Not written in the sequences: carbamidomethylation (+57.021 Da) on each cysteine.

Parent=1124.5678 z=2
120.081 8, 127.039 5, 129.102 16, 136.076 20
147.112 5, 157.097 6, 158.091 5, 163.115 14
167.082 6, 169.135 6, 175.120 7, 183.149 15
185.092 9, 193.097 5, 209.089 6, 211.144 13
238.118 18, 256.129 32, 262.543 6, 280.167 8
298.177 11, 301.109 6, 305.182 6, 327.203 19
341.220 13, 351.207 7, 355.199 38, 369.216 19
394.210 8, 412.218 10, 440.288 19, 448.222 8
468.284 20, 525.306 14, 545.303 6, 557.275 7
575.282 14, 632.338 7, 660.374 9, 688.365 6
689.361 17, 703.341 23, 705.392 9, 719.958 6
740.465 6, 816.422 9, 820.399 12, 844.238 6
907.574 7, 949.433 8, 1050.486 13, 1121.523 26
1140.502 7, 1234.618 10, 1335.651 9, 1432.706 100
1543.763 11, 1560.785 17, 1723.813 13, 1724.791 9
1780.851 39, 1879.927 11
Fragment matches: y1 at 175.12; y4 at 545.30; y5 at 632.34; y6 at 689.36; y7 at 820.40; y8 at 949.43; y9 at 1050.49; y10 at 1121.52; y11 at 1234.62; y12 at 1335.65; y13 at 1432.71; y14 at 1560.79; y15 at 1723.81; y16 at 1780.85; y17 at 1879.93; b2 at 211.14; b3 at 298.18; b4 at 369.22; b5 at 468.28; b6 at 525.31; b7 at 688.37; b8 at 816.42; y1-NH3 at 158.09; y14-NH3 at 1543.76; b3-H2O at 280.17; b4-H2O at 351.21; a2 at 183.15; a4 at 341.22; a5 at 440.29; a7 at 660.37; int. VG-CO at 129.10; int. VG at 157.10; int. PS-H2O at 167.08; int. PS at 185.09; int. PSA-H2O at 238.12; int. PSA at 256.13; int. PSAV at 355.20; int. PSAVG at 412.22; int. VGYQ at 448.22; int. PSAVGY at 575.28; imm(Y) at 136.08
Interpretation: IPSAVGYQPTLATEMGSLQER (prob. 0.99)
Modified residues: none; Mass error: +0.2 ppm; Share of listed intensity explained: 79%; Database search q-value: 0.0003

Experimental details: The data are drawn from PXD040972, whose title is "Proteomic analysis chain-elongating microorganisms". Enzyme used for proteolysis: trypsin. Mass spectrometer: Q Exactive. Fragmentation method: HCD.